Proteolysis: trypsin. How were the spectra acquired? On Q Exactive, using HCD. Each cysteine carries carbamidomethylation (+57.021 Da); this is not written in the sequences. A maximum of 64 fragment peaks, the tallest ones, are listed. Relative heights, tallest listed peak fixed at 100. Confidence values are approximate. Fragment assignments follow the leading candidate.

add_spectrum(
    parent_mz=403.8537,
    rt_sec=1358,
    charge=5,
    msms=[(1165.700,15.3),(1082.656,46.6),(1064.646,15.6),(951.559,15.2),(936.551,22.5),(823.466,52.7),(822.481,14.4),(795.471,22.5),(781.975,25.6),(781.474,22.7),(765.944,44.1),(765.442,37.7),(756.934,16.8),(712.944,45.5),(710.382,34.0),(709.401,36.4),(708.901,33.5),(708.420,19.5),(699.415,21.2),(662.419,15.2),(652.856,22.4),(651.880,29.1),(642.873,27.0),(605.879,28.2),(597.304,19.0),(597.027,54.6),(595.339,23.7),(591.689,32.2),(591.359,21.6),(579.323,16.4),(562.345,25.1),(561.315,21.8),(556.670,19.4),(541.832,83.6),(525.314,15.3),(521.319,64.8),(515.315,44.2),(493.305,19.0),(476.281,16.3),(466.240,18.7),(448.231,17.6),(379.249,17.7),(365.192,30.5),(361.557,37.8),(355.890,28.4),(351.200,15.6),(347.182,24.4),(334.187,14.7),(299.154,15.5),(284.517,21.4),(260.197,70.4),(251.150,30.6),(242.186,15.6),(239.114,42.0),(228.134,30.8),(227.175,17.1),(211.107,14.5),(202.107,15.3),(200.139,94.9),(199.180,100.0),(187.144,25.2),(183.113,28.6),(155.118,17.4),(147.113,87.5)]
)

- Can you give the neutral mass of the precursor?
  (m/z − 1.00728) × 5 = 2014.232 Da.

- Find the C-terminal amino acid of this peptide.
  K (lysine).

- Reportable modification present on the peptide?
  Nope.

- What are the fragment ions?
  147.113	y1 +K
260.197	y2 +I
187.144	y3(2+) +I
379.249	y6(2+) +RDI
493.305	y8(2+) +ID
1082.656	y9 +P
541.832	y9(2+)
361.557	y9(3+)
605.879	y10(2+) +K
662.419	y11(2+) +I
712.944	y12(2+) +T
781.474	y13(2+) +H
521.319	y13(3+)
597.027	y15(3+) +NI
227.175	b2 +LI
591.359	b5 +NIH
765.442	b13(2+)
242.186	y2-H2O
1064.646	y9-H2O
699.415	b12-NH3(2+)
756.934	b13-NH3(2+)
199.180	a2
200.139	int(IN-CO)
228.134	int(IN)
239.114	int(HT)
251.150	int(IH)
365.192	int(NIH)
466.240	int(NIHT)
710.382	int(PIDRDI)
765.944	b13(2+) isotope
781.975	y13(2+) isotope

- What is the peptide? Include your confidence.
  LINIHTIKPIDRDIIIK, confident

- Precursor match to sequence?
  +0.9 ppm, based on a calculated m/z of 403.8533.

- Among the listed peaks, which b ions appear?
  b2, b5 and b13.